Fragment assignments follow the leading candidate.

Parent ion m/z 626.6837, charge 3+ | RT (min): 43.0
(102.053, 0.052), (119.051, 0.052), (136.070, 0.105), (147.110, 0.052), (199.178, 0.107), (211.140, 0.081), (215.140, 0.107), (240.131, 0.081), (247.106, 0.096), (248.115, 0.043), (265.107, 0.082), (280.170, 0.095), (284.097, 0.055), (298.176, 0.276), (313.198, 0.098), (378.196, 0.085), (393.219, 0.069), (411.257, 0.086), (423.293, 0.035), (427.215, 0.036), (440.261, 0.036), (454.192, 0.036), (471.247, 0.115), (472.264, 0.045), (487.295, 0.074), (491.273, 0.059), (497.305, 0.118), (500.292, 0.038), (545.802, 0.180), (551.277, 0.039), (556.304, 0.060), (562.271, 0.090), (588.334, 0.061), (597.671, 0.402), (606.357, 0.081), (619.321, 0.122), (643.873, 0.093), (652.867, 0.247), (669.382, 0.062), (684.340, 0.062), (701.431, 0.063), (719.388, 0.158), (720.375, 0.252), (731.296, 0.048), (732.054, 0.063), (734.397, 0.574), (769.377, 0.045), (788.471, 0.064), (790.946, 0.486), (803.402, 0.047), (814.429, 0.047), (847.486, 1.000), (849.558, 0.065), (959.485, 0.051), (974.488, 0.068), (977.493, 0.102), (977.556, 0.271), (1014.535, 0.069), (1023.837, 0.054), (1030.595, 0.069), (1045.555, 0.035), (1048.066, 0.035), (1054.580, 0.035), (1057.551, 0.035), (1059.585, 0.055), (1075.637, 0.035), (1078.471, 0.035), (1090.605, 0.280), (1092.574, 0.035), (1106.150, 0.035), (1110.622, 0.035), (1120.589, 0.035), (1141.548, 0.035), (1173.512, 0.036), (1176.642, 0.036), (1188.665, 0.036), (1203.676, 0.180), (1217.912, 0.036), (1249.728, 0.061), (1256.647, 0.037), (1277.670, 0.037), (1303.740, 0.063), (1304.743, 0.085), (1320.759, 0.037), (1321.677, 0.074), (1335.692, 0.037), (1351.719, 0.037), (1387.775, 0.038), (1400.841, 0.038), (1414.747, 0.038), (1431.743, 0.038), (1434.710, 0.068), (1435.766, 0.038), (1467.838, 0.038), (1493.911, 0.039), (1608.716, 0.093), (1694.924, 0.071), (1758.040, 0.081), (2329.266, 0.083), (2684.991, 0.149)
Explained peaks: y1 = 147.110 | y5 = 619.321 | y6 = 720.375 | y8 = 977.493 | y9 = 1090.605 | y9(2+) = 545.802 | y10 = 1203.676 | y11 = 1304.743 | y11(2+) = 652.867 | y12 = 1467.838 | y12(2+) = 734.397 | y13(2+) = 790.946 | y14(2+) = 847.486 | y15(3+) = 597.671 | b3 = 298.176 | b4 = 411.257 | b7 = 788.471 | b9 = 1030.595 | y4-NH3 = 471.247 | y8-H2O = 959.485 | y11-H2O(2+) = 643.873 | b3-H2O = 280.170 | b5-H2O = 556.304 | internal TL = 215.140 | internal PLLY = 487.295 | internal PLLYT = 588.334 | internal PLLYTL = 701.431 | immonium E = 102.053
Ranked matches: {"SPLLYTLIEKTMQNVK": "90%"}
Modified residues: none | Molecular formula: C85H144N20O25S | Precursor error: -2.1 ppm | Intensity explained: 55% | Backbone bonds with an ion: 12 of 15 | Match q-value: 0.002 | Taxon: Homo sapiens | Residues the ladder does not order: M12-V15

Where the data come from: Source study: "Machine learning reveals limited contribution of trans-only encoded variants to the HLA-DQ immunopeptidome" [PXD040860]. The sample originates from Homo sapiens. Was there a digestion step? No, the peptides were measured without protease treatment. The data come from TripleTOF 5600.